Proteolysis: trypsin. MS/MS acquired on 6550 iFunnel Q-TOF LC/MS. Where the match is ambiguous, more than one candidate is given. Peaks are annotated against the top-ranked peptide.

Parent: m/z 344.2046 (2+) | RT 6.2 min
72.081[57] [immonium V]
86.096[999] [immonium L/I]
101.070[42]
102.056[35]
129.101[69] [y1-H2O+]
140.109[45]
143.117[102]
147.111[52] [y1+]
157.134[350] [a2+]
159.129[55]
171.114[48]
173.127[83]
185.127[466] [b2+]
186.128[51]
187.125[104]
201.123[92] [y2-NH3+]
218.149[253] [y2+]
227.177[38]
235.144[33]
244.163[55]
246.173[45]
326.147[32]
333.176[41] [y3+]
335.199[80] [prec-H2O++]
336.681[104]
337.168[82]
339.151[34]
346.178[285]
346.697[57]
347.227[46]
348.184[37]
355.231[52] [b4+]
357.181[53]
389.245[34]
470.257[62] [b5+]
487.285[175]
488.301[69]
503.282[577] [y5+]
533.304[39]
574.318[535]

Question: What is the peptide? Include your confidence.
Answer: AIVADAK (good)

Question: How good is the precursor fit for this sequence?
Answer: With a calculated m/z of 344.2054, the error comes to -2.4 ppm.

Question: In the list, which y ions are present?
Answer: y1, y2, y3 and y5.